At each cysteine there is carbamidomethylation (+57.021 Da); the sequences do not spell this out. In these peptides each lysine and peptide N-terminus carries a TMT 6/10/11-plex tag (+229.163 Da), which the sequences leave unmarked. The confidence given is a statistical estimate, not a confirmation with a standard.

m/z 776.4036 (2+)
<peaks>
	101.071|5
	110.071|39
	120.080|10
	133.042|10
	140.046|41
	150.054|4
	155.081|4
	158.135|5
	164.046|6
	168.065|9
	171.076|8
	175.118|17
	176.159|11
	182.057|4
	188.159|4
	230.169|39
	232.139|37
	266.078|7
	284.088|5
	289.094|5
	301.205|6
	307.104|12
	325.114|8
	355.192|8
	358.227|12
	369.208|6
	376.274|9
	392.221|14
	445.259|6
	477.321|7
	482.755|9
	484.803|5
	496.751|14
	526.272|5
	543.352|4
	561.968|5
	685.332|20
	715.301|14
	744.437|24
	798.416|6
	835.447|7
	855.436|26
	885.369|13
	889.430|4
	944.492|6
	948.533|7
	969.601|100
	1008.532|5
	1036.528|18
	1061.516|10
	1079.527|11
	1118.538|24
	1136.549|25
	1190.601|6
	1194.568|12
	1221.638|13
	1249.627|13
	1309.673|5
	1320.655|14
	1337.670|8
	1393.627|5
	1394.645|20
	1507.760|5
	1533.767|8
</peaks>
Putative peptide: QSFATALAGEN[Deamidated]GR (near certain)
Mass error: +2.2 ppm
Explained intensity: 20%
Species: Nematostella vectensis
Measured neutral mass: 1550.793 Da
Order not fixed by the main ion series: F3-A4, T5-A6, A8-N11
Assigned peaks: 101.071 -> Q immonium, 120.080 -> F immonium, 175.118 -> y1, 230.169 -> tag ion, 232.139 -> y2, 358.227 -> b1, 445.259 -> b2, 835.447 -> b6, 889.430 -> y9, 948.533 -> b7, 1194.568 -> y12, 1320.655 -> b11

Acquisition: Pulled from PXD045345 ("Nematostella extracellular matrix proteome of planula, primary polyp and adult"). Source organism: Nematostella vectensis. Sample details: material: decellularized mesoglea (extracellular matrix). Digestion protease: trypsin. Spectra from Q Exactive.